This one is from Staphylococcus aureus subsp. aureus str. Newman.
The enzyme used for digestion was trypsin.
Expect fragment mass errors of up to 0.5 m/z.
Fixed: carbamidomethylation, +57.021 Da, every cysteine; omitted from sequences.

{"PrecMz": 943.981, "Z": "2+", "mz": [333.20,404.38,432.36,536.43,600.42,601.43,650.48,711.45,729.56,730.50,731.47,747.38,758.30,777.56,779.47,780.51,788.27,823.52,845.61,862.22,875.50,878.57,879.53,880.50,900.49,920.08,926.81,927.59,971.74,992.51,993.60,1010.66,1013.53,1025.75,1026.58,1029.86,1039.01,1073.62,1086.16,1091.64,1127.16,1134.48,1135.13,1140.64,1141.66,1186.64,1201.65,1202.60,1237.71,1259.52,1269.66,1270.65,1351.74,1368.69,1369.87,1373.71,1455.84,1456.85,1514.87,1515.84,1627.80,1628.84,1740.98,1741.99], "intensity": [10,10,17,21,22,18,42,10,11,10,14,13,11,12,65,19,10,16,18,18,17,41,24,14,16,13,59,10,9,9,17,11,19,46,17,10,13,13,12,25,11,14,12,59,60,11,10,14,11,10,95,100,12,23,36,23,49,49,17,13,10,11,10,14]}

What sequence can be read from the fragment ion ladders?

Precursor: m/z 943.981; charge: 2+; neutral mass: 1885.947 Da.

y-ion series, C-terminus onward, starting at 19.018 (water plus a proton):
y? 536.43: +517.41 = a gap, not read here
y? 650.48: +114.05 = N
y? 779.47: +128.99 = E
y? 878.57: +99.10 = V
y? 1025.75: +147.18 = F
y? 1140.64: +114.89 = D
y? 1269.66: +129.02 = E
y? 1368.69: +99.03 = V
y? 1455.84: +87.15 = S
Whole peptide (MH+) minus the last y ion: 431.11 = a gap, not read here

b-ion ladder, read starting at the N-terminus, from a single proton (1.007):
b? 333.20: +332.19 = a gap, not read here
b? 432.36: +99.16 = V
b? 747.38: +315.02 = possibly E + W
b? 1237.71: +490.33 = a gap, not read here
b? 1514.87: +277.16 = possibly N + Y
b? 1627.80: +112.93 = L/I
b? 1740.98: +113.18 = L/I
Taking water and the last b ion from MH+ leaves 127.96 = K/Q

Across the two ladders, b 1514.87 to the complement of y 536.43: 163.34 = Y

Putting the steps together: <gap 332.19>VSVEDFVENYLL(K/Q). This is not a full sequence. Any L could be I.

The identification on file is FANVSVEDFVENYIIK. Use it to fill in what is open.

332.19 Da is FAN, whose residues add up to 332.148.
The whole peptide comes to 1885.946 Da, against 1885.947 measured.

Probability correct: 0.99
Peak labels:
| m/z | ion |
|---|---|
| 536.43 | y4 |
| 650.48 | y5 |
| 779.47 | y6 |
| 878.57 | y7 |
| 1025.75 | y8 |
| 1140.64 | y9 |
| 1269.66 | y10 |
| 1368.69 | y11 |
| 1455.84 | y12 |
| 333.20 | b3 |
| 432.36 | b4 |
| 747.38 | b7 |
| 1237.71 | b11 |
| 1514.87 | b13 |
| 1627.80 | b14 |
| 1740.98 | b15 |
| 600.42 | b6-18 |
| 729.56 | b7-18 |
| 992.51 | b9-17 |
| 1091.64 | b10-17 |
| 404.38 | a4 |
| 1351.74 | b12 or y11-17 |
| 780.51 | y6 M+1 |
| 879.53 | y7 M+1 |
| 1026.58 | y8 M+1 |
| 1456.85 | y12 M+1 |
| 1515.84 | b13 M+1 |
| 1628.84 | b14 M+1 |